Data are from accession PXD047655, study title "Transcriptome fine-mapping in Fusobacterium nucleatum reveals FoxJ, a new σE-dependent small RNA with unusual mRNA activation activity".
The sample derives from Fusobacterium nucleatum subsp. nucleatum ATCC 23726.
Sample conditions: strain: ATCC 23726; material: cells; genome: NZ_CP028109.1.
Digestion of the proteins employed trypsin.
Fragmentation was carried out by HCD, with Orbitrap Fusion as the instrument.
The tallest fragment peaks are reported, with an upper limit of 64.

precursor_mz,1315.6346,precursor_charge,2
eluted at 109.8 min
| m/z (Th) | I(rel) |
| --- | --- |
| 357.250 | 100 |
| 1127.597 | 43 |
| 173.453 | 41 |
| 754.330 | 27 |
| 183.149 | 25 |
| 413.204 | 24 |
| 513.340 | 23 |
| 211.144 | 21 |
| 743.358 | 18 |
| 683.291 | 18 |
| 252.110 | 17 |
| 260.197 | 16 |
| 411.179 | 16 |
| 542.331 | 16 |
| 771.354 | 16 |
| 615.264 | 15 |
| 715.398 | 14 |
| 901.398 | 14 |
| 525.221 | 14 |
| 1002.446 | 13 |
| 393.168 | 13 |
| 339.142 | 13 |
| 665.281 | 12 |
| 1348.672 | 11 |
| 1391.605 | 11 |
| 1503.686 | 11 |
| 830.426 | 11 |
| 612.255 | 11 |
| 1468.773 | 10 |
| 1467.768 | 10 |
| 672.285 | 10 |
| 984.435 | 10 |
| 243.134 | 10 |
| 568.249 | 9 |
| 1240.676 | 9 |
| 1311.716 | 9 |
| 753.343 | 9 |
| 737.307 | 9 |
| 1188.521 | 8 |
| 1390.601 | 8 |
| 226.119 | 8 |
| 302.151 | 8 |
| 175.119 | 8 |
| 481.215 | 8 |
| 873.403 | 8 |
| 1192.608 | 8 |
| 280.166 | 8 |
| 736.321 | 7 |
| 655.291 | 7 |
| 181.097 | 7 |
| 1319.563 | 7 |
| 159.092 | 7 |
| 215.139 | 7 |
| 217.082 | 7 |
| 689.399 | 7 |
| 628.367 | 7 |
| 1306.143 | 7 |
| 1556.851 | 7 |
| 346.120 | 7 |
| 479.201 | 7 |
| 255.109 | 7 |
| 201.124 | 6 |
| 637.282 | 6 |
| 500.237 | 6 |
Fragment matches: 260.197 -> y2 +LK, 357.250 -> y3 +P, 513.340 -> y5 +GV, 628.367 -> y6 +N[Deamidated], 715.398 -> y7 +S, 830.426 -> y8 +D, 1127.597 -> y11 +PTV, 1240.676 -> y12 +L, 1311.716 -> y13 +A, 411.179 -> b3 +WSH, 525.221 -> b4 +N, 612.255 -> b5 +S, 683.291 -> b6 +A, 754.330 -> b7 +A, 901.398 -> b8 +F, 1002.446 -> b9 +T, 1188.521 -> b10 +W, 1319.563 -> b11 +M, 1390.601 -> b12 +A, 1503.686 -> b13 +L, 393.168 -> b3-H2O, 665.281 -> b6-H2O, 736.321 -> b7-H2O, 737.307 -> b7-NH3, 984.435 -> b9-H2O, 873.403 -> a8, 183.149 -> internal LP-CO, 201.124 -> internal TV, 211.144 -> internal LP, 252.110 -> internal HN, 339.142 -> internal SHN, 413.204 -> internal PTVD, 500.237 -> internal PTVDS, 615.264 -> internal PTVDSN[Deamidated], 159.092 -> imm(W), 1391.605 -> b12 M+1
Leading candidate: WSHNSAAFTWMALPTVDSN[Deamidated]GVPLK
ID confidence: 98%
Modified residues: deamidation on N19
Formula: C120H176N30O35S
Theoretical neutral mass: 2629.2635 Da
Matched intensity: 67%
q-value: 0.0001
Protein match: Fusobacterium outer membrane protein family (HMPREF0397_1154, D5RD69)
Location: 1545-1568
Precursor neutral mass: 2629.255 Da